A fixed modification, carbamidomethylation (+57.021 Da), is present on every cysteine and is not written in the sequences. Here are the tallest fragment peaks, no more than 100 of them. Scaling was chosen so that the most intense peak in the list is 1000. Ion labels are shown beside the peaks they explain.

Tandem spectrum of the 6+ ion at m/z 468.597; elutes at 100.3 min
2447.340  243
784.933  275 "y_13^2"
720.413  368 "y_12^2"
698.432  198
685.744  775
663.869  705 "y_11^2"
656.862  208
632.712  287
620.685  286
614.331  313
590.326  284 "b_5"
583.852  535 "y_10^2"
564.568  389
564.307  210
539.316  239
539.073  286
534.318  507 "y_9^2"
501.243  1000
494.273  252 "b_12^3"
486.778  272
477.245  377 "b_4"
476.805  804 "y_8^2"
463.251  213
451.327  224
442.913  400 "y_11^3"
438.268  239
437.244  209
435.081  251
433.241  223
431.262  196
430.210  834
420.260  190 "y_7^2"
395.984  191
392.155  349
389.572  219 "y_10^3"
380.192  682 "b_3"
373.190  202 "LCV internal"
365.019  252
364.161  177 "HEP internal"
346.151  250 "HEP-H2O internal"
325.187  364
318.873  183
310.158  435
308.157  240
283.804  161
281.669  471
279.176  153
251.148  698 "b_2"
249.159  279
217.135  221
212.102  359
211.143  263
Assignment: IHEPIMLKYLELCVDLRKSHLAK
Certainty: 0.99
Formula: C127H212N34O33S2
Explained intensity: 39%
Bond coverage: 11 of 22
From protein: Eukaryotic translation initiation factor 3 subunit A (Eif3a, P23116)
Organism: Mus musculus

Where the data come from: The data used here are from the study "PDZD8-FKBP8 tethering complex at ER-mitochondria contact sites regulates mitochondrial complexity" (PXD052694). Biological source: Mus musculus. Proteins were digested with trypsin. Mass spectrometer used: Q Exactive.